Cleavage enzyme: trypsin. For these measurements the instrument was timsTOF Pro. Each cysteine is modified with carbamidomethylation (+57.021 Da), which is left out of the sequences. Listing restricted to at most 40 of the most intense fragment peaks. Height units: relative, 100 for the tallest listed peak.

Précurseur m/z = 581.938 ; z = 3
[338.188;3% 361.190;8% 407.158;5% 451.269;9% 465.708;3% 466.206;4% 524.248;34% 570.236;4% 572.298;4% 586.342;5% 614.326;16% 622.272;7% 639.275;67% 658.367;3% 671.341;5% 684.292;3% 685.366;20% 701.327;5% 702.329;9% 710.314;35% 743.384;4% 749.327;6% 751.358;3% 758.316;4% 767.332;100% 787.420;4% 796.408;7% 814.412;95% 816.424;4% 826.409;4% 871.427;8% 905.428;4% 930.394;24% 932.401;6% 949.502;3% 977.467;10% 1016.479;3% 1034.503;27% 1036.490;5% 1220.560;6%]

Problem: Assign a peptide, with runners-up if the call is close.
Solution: LSHIYAEYGADYADR, confident, 99%

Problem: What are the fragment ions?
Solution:
  361.190 y(3)
  524.248 y(4)
  639.275 y(5)
  710.314 y(6)
  767.332 y(7)
  930.394 y(8)
  465.708 y(8)^2
  338.188 b(3)
  451.269 b(4)
  614.326 b(5)
  685.366 b(6)
  814.412 b(7)
  977.467 b(8)
  1034.503 b(9)
  1220.560 b(11)
  749.327 y(7)-H2O
  796.408 b(7)-H2O
  1016.479 b(9)-H2O
  407.158 int(YGAD)

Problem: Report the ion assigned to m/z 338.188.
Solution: It is b(3) at m/z 338.188: the first 3 residues (LSH), charge 1+.

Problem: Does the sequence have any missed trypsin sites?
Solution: No missed sites.

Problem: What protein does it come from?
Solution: Prohibitin (AM587_10017771, W2L9X5), residues 103 to 117.

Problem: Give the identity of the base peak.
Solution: Ion: y(7). m/z: 767.332. Corresponds to the last 7 residues (GADYADR), charge 1+.